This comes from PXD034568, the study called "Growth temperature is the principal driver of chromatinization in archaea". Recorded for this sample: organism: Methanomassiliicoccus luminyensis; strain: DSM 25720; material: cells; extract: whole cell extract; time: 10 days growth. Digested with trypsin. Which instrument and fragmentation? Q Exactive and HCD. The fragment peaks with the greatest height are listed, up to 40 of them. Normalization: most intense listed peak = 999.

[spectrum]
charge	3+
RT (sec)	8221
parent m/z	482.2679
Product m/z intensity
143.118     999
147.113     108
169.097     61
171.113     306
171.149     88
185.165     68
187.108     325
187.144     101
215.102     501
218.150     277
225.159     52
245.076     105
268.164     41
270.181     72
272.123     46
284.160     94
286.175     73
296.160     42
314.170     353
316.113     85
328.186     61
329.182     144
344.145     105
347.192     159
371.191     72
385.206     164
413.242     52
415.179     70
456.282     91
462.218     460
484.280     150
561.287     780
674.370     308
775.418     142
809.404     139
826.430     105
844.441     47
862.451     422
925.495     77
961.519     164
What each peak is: a2 = 143.12, y5 = 561.29, int. VD = 215.10, y4 = 462.22, y8 = 862.45, int. VDV = 314.17, int. VS = 187.11, y6 = 674.37, b2 = 171.11, y2 = 218.15, y9 = 961.52, b4 = 385.21, y3 = 347.19, b5 = 484.28, y3-H2O = 329.18, y7 = 775.42, y1 = 147.11, int. DE = 245.08, int. VDE = 344.15, a5 = 456.28, int. DEA = 316.11, int. VVS = 286.18, b3 = 270.18, int. VDEA = 415.18, int. IVD = 328.19, int. VS-H2O = 169.10, int. VDVV = 413.24, y8-H2O = 844.44, int. VVS-H2O = 268.16
Suggested sequence: GIVDVVSTLVDEAK (confidence 0.99)
Chemical formula: C63H109N15O23; Matched intensity: 88%; Backbone bonds with an ion: 12 of 13; Precursor neutral mass: 1443.782 Da; Order taken from the database: G1-I2